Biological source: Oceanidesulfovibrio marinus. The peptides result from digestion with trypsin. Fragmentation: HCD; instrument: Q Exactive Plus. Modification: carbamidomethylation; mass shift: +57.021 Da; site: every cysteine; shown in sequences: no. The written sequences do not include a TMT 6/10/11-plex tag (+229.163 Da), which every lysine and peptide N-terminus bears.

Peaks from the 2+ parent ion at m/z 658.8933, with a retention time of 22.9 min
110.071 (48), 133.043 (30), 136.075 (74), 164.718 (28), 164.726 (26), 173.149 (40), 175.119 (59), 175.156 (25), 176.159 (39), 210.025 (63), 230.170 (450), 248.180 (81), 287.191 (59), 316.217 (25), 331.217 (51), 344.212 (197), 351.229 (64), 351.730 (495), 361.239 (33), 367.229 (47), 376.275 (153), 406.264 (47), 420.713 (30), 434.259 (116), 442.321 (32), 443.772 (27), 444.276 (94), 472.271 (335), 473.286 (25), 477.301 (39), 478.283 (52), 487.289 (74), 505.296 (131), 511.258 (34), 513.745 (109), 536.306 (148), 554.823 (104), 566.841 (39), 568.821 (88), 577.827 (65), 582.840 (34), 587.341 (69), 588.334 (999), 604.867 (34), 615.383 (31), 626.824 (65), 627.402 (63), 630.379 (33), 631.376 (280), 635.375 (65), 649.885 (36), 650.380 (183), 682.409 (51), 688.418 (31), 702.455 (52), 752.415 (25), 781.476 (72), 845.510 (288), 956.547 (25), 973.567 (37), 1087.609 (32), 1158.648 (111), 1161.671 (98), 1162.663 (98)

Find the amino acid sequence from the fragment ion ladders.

The precursor ion (m/z 658.8933, charge 2+) has a neutral mass of 1315.772 Da.

The y ladder begins at 19.018 (water plus a proton) and is read from the C-terminus:
y1 376.275: +357.257 = K(+229.16)
y2 536.306: +160.031 = C(+57.02)
y3 635.375: +99.069 = V
y5 845.510: +210.135 = a gap that fits L/I + P (order open)
y6 973.567: +128.057 = Q
Last y ion to MH+: 343.21 = N with the terminal +229.16

b series read N-terminus first; origin at a proton (1.007):
b1 344.212: +343.205 = N with the terminal +229.16
b2 472.271: +128.059 = Q
b4 682.409: +210.138 = a gap that fits L/I + P (order open)
b5 781.476: +99.067 = V
MH+ less water exceeds the last b ion by 517.29, corresponding to a gap that fits C(+57.02) + K(+229.16) (order open)

These singly charged ions give only part of the sequence: NQ(210.138 Da)VCK.

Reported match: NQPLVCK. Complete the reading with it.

- PL: calculated 210.137, observed 210.138
Whole peptide: calculated 1315.769 Da, measured 1315.772.

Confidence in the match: 0.98
Matched peaks: Imm-C(cam) at 133.043, whole tag at 230.170, a1 at 316.217, b1 at 344.212, y1 at 376.275, a2 at 444.276, b2 at 472.271, y6^2 at 487.289, y2 at 536.306, y3 at 635.375, p-18^2 at 649.885, p-17^2 at 650.380, b4 at 682.409, b5 at 781.476, y5 at 845.510, y6-17 at 956.547, y6 at 973.567